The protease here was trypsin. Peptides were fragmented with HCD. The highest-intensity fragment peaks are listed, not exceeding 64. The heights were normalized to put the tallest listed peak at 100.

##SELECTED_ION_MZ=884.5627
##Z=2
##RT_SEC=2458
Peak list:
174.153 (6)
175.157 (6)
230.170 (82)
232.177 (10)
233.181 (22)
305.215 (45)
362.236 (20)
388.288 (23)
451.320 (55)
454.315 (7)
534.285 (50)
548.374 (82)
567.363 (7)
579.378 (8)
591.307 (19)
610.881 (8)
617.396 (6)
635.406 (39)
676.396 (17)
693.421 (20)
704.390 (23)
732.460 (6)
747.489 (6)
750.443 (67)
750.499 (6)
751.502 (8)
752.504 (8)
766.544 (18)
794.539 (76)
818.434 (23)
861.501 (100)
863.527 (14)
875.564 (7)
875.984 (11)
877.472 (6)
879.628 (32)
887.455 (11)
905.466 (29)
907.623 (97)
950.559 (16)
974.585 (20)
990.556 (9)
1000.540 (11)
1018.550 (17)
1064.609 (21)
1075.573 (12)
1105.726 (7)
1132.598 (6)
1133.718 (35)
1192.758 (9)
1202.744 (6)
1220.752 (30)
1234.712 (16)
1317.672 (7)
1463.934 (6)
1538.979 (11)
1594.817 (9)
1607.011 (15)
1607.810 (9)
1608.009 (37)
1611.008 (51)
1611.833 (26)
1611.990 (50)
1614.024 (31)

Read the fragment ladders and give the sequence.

The precursor ion at m/z 884.5627 carries charge 2+, so its neutral mass is 1767.111 Da.

From a start of water plus a proton (19.018), the y ions read from the C-terminal end:
y1 451.320: +432.302 = K(+304.21)
y2 548.374: +97.054 = P
y3 635.406: +87.032 = S
y5 861.501: +226.095 = possibly E + P
y6 974.585: +113.084 = L/I
Remainder from the last y ion to MH+: 793.53 = possibly G + K(+304.21), after taking off the terminal +304.21

b fragments, read from the N-terminus, starting with one proton (1.007):
b1 362.236: +361.229 = G with the terminal +304.21
b2 794.539: +432.303 = K(+304.21)
b3 907.623: +113.084 = L/I
b5 1133.718: +226.095 = possibly E + P
b6 1220.752: +87.034 = S
Step from the final b ion to the whole peptide (MH+ - H2O): 529.36 = possibly K(+304.21) + P

So far the sequence reads [TMTpro]-GK[TMTpro]L<gap 226.095>SPK[TMTpro], with masses in place of the unread parts. Mass does not tell L from I, so L stands for either.

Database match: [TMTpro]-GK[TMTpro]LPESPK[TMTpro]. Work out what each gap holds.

Gap 226.095 -> PE (226.095)
Calculated mass 1767.108 Da; observed 1767.111 Da.

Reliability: secure
Interpreted peaks: 451.320 -> y1 | 548.374 -> y2 | 635.406 -> y3 | 861.501 -> y5 | 974.585 -> y6 | 362.236 -> b1 | 794.539 -> b2 | 907.623 -> b3 | 1133.718 -> b5 | 567.363 -> b5++ | 1220.752 -> b6 | 610.881 -> b6++ | 617.396 -> y3-H2O | 1202.744 -> b6-H2O | 766.544 -> a2 | 879.628 -> a3 | 1105.726 -> a5 | 1192.758 -> a6 | 875.564 -> parent-H2O++ | 305.215 -> intact tag